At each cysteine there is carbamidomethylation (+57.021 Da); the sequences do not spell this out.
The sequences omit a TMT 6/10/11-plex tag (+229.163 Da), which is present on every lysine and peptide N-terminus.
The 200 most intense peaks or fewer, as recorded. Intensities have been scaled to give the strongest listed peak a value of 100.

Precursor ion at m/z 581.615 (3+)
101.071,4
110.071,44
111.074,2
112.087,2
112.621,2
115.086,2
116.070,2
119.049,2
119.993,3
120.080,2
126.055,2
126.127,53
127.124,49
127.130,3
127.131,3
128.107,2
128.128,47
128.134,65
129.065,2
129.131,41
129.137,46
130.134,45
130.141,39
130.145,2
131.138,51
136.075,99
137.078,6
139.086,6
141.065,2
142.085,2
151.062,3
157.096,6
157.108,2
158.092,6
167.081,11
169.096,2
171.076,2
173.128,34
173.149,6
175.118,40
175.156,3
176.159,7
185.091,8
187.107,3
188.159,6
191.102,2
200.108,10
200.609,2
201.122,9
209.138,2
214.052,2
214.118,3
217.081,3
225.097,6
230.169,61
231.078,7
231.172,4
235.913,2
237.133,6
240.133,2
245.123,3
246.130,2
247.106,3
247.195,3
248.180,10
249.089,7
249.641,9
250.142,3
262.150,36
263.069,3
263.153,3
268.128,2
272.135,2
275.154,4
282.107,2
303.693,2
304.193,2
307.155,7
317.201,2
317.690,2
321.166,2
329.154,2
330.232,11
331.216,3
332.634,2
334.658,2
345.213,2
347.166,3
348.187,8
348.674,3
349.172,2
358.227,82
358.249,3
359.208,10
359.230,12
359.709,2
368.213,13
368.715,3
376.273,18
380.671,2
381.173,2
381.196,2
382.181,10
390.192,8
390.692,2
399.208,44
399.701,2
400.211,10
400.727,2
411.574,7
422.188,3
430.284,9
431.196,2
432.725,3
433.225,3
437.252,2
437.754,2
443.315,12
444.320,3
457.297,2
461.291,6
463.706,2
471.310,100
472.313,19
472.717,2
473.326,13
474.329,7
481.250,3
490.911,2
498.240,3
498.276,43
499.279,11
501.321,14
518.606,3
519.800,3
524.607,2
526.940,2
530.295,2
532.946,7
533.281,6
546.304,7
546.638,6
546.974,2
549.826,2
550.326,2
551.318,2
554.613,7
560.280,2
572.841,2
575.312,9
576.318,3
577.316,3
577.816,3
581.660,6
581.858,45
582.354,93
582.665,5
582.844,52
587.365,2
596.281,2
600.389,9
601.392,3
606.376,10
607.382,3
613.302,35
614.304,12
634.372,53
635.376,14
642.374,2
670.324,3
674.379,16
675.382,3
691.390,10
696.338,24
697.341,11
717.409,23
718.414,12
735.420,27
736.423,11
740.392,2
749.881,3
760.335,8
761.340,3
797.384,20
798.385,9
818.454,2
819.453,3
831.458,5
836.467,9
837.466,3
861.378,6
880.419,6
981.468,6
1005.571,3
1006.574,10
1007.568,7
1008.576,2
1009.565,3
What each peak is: 101.071: Imm-Q, 110.071: Imm-H, 111.074: Imm-H iso1, 112.087: Imm-R-NH3, 126.127: tag reporter, 127.124: tag reporter, 127.130: tag reporter, 127.131: tag reporter, 128.128: tag reporter, 128.134: tag reporter, 129.131: tag reporter, 129.137: tag reporter, 130.134: tag reporter, 130.141: tag reporter, 130.145: tag reporter, 131.138: tag reporter, 136.075: Imm-Y, 137.078: Imm-Y iso1, 157.108: y1-H2O, 158.092: y1-NH3, 175.118: y1, 191.102: y3-H2O^2, 200.108: y3^2, 200.609: y3^2 iso1, 209.138: internal-VH-CO, 225.097: internal-HS, 230.169: cleaved tag, 231.078: internal-TM(ox)-H2O, 231.172: cleaved tag iso1, 237.133: internal-VH, 245.123: y2-NH3, 249.089: internal-TM(ox), 249.641: y4^2, 250.142: y4^2 iso1, 262.150: y2, 263.069: internal-M(ox)D, 263.153: y2 iso1, 307.155: y5^2, 330.232: a1, 348.674: y6-CH4SO^2, 349.172: y6-CH4SO^2 iso1, 358.227: b1, 359.230: b1 iso1, 380.671: y6^2, 381.173: y6^2 iso1, 381.196: y3-H2O, 382.181: y3-NH3, 399.208: y3, 400.211: y3 iso1, 422.188: y7-H2O^2, 431.196: y7^2, 443.315: a2, 444.320: a2 iso1, 471.310: b2, 472.313: b2 iso1, 481.250: y4-NH3, 498.276: y4, 499.279: y4 iso1, 560.280: prec-CH4SO^3, 596.281: y5-NH3, 606.376: a3, 607.382: a3 iso1, 613.302: y5, 614.304: y5 iso1, 634.372: b3, 635.376: b3 iso1, 696.338: y6-CH4SO, 697.341: y6-CH4SO iso1, 717.409: b4-H2O, 718.414: b4-H2O iso1, 735.420: b4, 736.423: b4 iso1, 760.335: y6, 761.340: y6 iso1, 797.384: y7-CH4SO, 798.385: y7-CH4SO iso1, 818.454: b5-CH4SO, 861.378: y7
Potential peptides:
1) QLYTM(ox)TM(ox)DVHSR (high)
PTMs: oxidation on M5 and oxidation on M7
Intensity explained: 67%
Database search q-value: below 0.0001
Species: Mus musculus
Precursor neutral mass: 1741.823 Da

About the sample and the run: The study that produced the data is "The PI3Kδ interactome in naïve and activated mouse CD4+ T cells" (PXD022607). The sample originates from Mus musculus. Experimental condition: material: CD4+ T cell blasts; extract: streptavidin affinity purification; mixed: p110δ-AviTag vs control pull-down, unstimulated vs TCR-stimulated. The sample was digested using trypsin. Fragmentation: HCD; instrument: Q Exactive Plus.